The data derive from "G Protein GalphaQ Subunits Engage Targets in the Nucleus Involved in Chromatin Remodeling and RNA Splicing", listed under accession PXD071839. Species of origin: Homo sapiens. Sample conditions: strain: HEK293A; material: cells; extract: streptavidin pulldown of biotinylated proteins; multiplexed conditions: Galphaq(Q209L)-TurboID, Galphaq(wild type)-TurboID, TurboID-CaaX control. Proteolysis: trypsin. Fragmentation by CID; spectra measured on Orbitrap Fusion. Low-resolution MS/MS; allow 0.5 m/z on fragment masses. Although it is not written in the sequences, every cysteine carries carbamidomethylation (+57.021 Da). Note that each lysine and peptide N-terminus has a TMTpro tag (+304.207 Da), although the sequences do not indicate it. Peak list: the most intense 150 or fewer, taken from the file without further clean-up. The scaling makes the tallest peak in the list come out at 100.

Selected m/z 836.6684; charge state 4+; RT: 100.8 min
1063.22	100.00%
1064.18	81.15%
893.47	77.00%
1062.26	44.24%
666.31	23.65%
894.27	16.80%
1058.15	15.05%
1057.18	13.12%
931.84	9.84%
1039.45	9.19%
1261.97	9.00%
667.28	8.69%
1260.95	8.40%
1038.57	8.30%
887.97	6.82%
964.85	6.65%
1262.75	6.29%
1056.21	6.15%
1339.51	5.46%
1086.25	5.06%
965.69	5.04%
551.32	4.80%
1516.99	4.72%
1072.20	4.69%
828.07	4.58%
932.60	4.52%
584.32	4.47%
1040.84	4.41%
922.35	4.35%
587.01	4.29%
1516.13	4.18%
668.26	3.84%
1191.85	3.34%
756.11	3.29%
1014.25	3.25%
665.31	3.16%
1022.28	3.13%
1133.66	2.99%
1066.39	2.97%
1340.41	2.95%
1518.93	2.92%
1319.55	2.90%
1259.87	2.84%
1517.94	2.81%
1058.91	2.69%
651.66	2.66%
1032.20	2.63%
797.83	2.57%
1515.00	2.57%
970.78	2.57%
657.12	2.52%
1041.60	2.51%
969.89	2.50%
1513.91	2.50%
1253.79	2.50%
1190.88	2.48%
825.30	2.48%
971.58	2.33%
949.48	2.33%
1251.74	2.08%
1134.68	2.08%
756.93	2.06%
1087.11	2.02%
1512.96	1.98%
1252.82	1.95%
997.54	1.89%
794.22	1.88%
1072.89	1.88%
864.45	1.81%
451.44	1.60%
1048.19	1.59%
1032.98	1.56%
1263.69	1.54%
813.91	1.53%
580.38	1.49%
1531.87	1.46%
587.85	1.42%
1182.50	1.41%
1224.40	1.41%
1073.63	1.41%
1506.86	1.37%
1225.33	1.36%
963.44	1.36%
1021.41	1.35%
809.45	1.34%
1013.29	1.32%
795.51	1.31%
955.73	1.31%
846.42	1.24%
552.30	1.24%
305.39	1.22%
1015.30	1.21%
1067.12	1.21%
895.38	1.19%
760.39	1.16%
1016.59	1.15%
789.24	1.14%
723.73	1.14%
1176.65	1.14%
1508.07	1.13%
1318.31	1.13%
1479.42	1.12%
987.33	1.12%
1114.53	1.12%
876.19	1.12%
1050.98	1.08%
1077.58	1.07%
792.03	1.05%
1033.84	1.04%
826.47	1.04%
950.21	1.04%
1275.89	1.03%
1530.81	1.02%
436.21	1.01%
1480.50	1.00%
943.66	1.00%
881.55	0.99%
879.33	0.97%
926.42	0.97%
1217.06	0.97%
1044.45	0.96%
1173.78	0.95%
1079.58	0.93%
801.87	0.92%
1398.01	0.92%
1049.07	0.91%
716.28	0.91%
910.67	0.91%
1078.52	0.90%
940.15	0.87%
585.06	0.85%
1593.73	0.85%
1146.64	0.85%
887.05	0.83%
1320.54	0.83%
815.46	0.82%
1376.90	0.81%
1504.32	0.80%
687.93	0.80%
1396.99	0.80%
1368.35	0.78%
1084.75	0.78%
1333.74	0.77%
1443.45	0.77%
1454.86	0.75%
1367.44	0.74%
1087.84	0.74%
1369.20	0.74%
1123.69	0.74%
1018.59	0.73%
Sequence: MDDPTVNWSNERYEECKEK picked at isotope +1
Certainty: 45%
Runners-up: MDDPTVNWSN(+0.98)ERYEECKEK - 25%
Ions assigned (best match): b2 (551.32), b2 13C (552.30), y4^2+ (587.01), b3 (666.31), b3 13C (667.28), y16^3+ (893.47), y17^3+ or y9-NH3^2+ (931.84), b15^2+ (1086.25), y12^2+ (1133.66), y13^2+ (1190.88)